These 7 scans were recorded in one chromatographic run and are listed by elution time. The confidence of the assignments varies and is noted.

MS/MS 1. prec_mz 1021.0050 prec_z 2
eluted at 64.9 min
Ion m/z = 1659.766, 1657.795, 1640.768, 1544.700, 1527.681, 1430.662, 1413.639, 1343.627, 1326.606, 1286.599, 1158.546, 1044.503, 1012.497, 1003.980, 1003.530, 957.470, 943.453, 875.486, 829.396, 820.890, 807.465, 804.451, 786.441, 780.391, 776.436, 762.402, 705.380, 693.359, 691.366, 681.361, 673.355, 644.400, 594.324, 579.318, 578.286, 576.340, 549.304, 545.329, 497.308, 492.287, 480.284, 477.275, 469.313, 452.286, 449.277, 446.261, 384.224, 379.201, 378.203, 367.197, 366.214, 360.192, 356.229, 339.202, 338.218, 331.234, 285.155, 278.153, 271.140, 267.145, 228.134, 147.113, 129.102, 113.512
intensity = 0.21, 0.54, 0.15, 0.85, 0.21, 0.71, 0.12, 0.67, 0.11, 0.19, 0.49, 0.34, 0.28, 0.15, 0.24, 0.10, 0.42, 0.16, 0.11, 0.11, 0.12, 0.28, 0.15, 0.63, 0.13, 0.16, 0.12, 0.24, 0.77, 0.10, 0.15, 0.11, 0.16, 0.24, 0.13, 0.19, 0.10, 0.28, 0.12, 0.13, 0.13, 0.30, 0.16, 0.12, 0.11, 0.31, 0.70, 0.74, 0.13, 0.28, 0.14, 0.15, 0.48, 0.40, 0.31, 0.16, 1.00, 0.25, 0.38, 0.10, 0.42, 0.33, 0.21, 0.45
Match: LNGVLNSGQNTYSNSITMK
Probability: 0.98
Annotated peaks: 285.155 -> b3 | 1544.700 -> y14 | 379.201 -> y3 | 1430.662 -> y13 | 384.224 -> b4 | 1343.627 -> y12 | 780.391 -> y7 | 1657.795 -> y15 | 1158.546 -> y10 | 356.229 -> a4 | 228.134 -> b2 | 943.453 -> y8 | 271.140 -> int NGV | 1044.503 -> y9 | 147.113 -> y1 | 1012.497 -> prec-NH3^2+ | 367.197 -> b4-NH3 | 278.153 -> y2 | 693.359 -> y6 | 579.318 -> y5 | 1527.681 -> y14-NH3 | 129.102 -> y1-H2O | 1286.599 -> y11 | 594.324 -> b6-NH3 | 469.313 -> a5 | 1640.768 -> y15-NH3 | 366.214 -> b4-H2O | 492.287 -> y4 | 480.284 -> b5-NH3 | 1413.639 -> y13-NH3 | 497.308 -> b5 | 820.890 -> y15-NH3^2+ | 829.396 -> y15^2+ | 1326.606 -> y12-NH3 | 681.361 -> b7-NH3 | 267.145 -> b3-H2O

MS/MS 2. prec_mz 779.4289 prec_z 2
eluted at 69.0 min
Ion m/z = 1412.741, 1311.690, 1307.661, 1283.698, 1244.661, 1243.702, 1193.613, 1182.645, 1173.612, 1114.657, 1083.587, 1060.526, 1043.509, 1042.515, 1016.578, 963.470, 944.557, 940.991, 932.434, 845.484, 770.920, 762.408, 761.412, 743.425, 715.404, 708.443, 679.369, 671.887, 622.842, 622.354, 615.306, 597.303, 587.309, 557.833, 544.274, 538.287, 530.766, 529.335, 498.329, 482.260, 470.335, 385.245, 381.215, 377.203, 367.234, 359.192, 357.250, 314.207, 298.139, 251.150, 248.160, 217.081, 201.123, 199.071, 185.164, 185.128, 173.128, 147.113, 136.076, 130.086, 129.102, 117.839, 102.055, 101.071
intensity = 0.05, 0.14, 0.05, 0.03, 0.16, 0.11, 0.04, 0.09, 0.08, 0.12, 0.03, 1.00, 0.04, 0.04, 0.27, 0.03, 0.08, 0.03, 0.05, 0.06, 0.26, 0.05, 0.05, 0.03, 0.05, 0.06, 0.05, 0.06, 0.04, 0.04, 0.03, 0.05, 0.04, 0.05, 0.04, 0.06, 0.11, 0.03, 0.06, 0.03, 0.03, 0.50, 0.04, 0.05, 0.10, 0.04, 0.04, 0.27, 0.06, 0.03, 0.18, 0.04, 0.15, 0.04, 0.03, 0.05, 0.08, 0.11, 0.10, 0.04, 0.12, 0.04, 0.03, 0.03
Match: SLIAIPSISRDEEK
Probability: 0.45
Lower-ranked matches: SLIAIPSLSRDEEK - 0.45
Leucine and isoleucine cannot be told apart here.
Annotated peaks for the first candidate: 1060.526 -> y9 | 385.245 -> b4 | 314.207 -> b3 | 770.920 -> prec-NH3^2+ | 201.123 -> b2 | 129.102 -> y1-H2O | 147.113 -> y1 | 530.766 -> y9^2+ | 367.234 -> b4-H2O | 1173.612 -> y10 | 173.128 -> a2 | 498.329 -> b5 | 679.369 -> y12^2+ | 185.128 -> int IA | 587.309 -> y10^2+ | 130.086 -> y1-NH3 | 1043.509 -> y9-NH3 | 357.250 -> a4 | 1042.515 -> y9-H2O | 470.335 -> a5 | 963.470 -> y8 | 102.055 -> immonium E
Another precursor seems to contribute: ESVEGLVNRVVETK, 2+, precursor 779.93. Ions: 217.081 -> b2 | 248.160 -> y2 | 377.203 -> y3 | 845.484 -> y7 | 944.557 -> y8 | 1114.657 -> y10 | 1182.645 -> b11 | 1243.702 -> y11 | 1311.690 -> b12 | 1412.741 -> b13

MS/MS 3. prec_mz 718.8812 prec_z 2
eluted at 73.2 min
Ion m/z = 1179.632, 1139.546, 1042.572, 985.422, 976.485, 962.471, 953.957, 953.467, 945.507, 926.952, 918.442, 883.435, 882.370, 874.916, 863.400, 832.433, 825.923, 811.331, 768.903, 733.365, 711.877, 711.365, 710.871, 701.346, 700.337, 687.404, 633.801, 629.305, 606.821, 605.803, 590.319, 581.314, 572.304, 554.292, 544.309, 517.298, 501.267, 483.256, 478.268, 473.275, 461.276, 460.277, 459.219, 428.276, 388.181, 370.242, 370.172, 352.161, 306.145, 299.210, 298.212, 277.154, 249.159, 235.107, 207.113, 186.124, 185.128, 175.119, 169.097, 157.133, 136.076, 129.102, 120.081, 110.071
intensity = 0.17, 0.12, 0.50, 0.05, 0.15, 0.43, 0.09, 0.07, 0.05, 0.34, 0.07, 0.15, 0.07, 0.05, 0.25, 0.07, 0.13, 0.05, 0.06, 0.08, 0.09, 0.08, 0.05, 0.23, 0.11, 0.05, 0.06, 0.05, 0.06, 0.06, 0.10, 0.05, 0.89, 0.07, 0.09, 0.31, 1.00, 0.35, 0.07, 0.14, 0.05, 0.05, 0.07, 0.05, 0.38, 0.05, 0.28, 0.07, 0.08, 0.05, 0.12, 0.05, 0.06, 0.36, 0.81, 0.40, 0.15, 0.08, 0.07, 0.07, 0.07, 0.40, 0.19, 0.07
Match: ALLYLYANENPR
Probability: 0.90
Annotated peaks: 863.400 -> y7 | 976.485 -> y8 | 185.128 -> b2 | 1139.546 -> y9 | 298.212 -> b3 | 700.337 -> y6 | 175.119 -> y1 | 157.133 -> a2 | 136.076 -> immonium Y | 461.276 -> b4 | 629.305 -> y5

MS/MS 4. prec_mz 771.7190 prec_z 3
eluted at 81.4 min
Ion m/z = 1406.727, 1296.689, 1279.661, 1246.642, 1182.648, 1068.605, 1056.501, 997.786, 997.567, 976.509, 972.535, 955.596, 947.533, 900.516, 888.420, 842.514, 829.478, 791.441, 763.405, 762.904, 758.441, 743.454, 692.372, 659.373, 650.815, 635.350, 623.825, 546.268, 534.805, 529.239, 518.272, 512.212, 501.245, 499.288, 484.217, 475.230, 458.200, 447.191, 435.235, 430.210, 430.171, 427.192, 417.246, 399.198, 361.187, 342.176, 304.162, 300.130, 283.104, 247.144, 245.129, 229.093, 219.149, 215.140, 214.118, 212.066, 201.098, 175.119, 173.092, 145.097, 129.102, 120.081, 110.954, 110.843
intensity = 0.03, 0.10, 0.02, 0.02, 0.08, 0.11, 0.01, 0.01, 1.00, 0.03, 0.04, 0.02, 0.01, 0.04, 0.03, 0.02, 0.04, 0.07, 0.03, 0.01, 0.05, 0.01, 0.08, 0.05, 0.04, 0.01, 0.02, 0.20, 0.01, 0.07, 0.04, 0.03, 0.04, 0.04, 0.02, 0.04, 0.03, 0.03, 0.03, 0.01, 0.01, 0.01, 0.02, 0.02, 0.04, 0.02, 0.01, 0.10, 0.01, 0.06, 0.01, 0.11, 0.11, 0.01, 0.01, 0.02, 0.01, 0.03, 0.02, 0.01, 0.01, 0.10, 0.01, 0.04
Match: NNLSYTSVTSPSDGVVGSIPYR
Probability: 0.90
Annotated peaks: 229.093 -> b2 | 692.372 -> y6 | 791.441 -> y7 | 435.235 -> y3 | 175.119 -> y1 | 1246.642 -> y12 | 623.825 -> y12^2+ | 212.066 -> b2-NH3 | 342.176 -> b3 | 635.350 -> y5 | 201.098 -> a2 | 947.533 -> y9
Another precursor seems to contribute: FVNNAPAAVLELER, 2+, precursor 771.92. Ions: 247.144 -> b2 | 304.162 -> y2 | 361.187 -> b3 | 417.246 -> y3 | 475.230 -> b4 | 546.268 -> b5 | 659.373 -> y5 | 758.441 -> y6 | 829.478 -> y7 | 900.516 -> y8 | 997.567 -> y9 | 1068.605 -> y10 | 1182.648 -> y11 | 1296.689 -> y12

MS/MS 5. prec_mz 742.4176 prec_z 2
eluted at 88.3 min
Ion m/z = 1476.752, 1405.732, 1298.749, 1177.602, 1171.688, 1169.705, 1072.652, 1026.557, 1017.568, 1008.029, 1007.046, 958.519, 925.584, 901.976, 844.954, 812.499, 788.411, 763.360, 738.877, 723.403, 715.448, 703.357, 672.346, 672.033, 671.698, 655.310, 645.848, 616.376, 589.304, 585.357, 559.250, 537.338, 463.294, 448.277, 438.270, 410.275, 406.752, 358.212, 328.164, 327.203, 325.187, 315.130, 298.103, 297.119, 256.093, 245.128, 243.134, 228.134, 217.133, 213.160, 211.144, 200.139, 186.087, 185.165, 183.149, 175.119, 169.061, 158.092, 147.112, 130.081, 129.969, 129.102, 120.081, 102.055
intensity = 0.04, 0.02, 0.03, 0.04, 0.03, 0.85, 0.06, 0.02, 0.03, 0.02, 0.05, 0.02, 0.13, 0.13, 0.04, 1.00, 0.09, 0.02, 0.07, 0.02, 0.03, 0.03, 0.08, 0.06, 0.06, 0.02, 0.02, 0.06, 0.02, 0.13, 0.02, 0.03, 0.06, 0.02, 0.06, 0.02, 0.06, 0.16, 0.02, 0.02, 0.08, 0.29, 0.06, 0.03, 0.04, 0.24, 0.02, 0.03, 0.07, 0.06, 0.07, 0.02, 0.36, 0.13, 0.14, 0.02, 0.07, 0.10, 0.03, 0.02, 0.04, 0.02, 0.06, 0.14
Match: NAEPFLPVGTVIAR
Probability: 0.99
Annotated peaks: 812.499 -> y8 | 1169.705 -> y11 | 186.087 -> b2 | 315.130 -> b3 | 245.128 -> int PF | 358.212 -> int PFL | 183.149 -> int LP-CO | 102.055 -> immonium E | 585.357 -> y11^2+ | 925.584 -> y9 | 158.092 -> a2 | 217.133 -> int PF-CO | 169.061 -> b2-NH3 | 211.144 -> int LP | 298.103 -> b3-NH3 | 406.752 -> y8^2+ | 616.376 -> y6 | 120.081 -> immonium F | 1072.652 -> y10 | 463.294 -> y9^2+ | 1298.749 -> y12 | 715.448 -> y7 | 297.119 -> b3-H2O | 559.250 -> b5 | 175.119 -> y1 | 655.310 -> b6-NH3
Another precursor seems to contribute: LVPINLVADIC[+57.0215]GNGKNVTTVK, 3+, precursor 742.42. Ions: 147.112 -> y1 | 213.160 -> b2 | 448.277 -> y4 | 537.338 -> b5 | 1017.568 -> y10 | 1177.602 -> y11 | 1476.752 -> y14

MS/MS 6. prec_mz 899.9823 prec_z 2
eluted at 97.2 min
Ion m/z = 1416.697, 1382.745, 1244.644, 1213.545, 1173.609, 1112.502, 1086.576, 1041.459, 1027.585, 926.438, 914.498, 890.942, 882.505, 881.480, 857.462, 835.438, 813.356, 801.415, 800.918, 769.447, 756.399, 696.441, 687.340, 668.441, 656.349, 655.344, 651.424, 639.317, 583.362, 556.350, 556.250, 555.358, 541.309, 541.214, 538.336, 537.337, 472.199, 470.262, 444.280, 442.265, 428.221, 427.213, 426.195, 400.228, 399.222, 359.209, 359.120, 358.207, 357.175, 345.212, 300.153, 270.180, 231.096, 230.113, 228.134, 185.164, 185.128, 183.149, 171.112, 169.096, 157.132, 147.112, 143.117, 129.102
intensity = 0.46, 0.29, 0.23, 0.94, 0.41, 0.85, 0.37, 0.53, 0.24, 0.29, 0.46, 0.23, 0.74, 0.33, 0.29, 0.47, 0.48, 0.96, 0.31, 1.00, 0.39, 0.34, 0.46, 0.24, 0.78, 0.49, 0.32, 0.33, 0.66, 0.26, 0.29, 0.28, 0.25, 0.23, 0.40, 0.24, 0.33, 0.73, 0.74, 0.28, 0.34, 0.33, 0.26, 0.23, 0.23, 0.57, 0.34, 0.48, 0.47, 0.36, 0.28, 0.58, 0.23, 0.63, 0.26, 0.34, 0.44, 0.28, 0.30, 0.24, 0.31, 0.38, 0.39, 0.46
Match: VLGIGDASGM[+15.9949]LPIDPVTK
Probability: 0.90
Annotated peaks: 769.447 -> y7 | 444.280 -> y4 | 270.180 -> b3 | 129.102 -> y1-H2O | 1416.697 -> y14 | 1173.609 -> y11 | 756.399 -> y15-H2O^2+ | 147.112 -> y1 | 1086.576 -> y10 | 185.164 -> a2 | 1244.644 -> y12
Another precursor seems to contribute: IAGDDLTADIQEYMSR, 2+, precursor 899.42. Ions: 185.128 -> b2 | 357.175 -> b4 | 472.199 -> b5 | 556.250 -> y4 | 813.356 -> y6 | 926.438 -> y7 | 1041.459 -> y8 | 1112.502 -> y9 | 1213.545 -> y10

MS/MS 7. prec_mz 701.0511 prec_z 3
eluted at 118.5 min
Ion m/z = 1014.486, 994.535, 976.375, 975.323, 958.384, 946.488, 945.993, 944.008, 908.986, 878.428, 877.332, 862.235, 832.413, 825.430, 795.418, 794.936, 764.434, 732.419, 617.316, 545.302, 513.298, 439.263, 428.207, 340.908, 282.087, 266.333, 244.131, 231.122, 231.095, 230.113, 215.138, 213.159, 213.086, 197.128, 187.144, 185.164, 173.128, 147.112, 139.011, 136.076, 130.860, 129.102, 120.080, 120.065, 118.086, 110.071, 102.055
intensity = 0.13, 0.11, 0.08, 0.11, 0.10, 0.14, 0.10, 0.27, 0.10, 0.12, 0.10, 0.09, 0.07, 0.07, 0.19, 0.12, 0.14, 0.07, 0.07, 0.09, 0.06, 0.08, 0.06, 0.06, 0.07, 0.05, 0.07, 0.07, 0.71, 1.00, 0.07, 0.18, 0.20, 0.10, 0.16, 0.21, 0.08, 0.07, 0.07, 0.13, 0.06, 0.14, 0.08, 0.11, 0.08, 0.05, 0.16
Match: LTANIEIIGKSDDEISALAK
Probability: 0.90
Annotated peaks: 944.008 -> y18^2+ | 187.144 -> a2 | 102.055 -> immonium E | 129.102 -> y1-H2O | 794.936 -> y15^2+ | 994.535 -> y19^2+ | 197.128 -> b2-H2O | 215.138 -> b2 | 147.112 -> y1 | 617.316 -> y12^2+ | 513.298 -> b5

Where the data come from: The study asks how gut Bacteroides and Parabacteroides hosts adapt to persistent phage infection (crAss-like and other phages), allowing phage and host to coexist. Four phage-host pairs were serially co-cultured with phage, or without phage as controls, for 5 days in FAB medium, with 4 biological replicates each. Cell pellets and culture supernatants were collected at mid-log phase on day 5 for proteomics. Cleavage enzyme: trypsin. MS instrument: Orbitrap Exploris 480 | fragmentation: HCD.